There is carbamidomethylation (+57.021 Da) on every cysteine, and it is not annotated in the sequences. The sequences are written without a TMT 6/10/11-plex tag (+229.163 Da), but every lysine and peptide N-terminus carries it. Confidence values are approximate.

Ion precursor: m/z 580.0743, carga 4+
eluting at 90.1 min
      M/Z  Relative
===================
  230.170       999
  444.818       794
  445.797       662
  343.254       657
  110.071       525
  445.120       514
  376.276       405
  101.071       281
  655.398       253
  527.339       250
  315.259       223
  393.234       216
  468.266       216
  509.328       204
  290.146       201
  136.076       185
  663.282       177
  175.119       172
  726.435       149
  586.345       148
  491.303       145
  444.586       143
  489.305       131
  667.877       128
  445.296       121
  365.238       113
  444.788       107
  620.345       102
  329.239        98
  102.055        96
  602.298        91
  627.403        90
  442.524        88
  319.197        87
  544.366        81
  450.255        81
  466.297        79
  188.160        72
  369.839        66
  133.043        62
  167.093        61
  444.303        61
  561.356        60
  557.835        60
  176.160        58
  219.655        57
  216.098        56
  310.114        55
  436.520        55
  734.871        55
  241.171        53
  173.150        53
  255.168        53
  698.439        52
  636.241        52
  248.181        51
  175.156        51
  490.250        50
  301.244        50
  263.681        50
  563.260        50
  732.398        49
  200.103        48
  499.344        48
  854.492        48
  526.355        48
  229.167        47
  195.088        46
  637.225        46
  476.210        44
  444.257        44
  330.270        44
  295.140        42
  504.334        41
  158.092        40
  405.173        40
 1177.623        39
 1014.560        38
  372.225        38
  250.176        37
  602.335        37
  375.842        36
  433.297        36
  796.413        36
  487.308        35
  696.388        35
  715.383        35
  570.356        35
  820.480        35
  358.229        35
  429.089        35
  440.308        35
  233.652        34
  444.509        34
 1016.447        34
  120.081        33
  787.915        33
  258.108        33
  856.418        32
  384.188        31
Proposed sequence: IPSQAQEYGHKEN(+0.98)K
Match probability: 99%
Mods: deamidation on N13
Chemical formula: C94[13C]12H168N23[15N]3O31
Theoretical neutral mass: 2316.2682 Da
Precursor error: -0.1 ppm
Matched intensity: 45%
Protein: Semenogelin-2 (SEMG2, Q02383)
Precursor neutral mass: 2316.268 Da
Fragment matches:
y1: 376.276
y2: 491.303
y3: 620.345
y4^2: 489.305
y5^2: 557.835
y5^3: 372.225
y6^2: 586.345
y7^2: 667.877
y8^2: 732.398
b1: 343.254
b2: 440.308
b3: 527.339
b4: 655.398
b5: 726.435
b6: 854.492
y3-H2O: 602.335
y9-NH3^2: 787.915
b3-H2O: 509.328
a1: 315.259
a3: 499.344
a4: 627.403
a5: 698.439
internal-PSQA: 384.188
Q immonium: 101.071
E immonium: 102.055
H immonium: 110.071
Y immonium: 136.076
cleaved tag: 230.170

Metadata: Derived from Homo sapiens. Sample details: material: seminal plasma. The sample was digested using trypsin. Spectra were recorded on LTQ Orbitrap Velos using HCD fragmentation.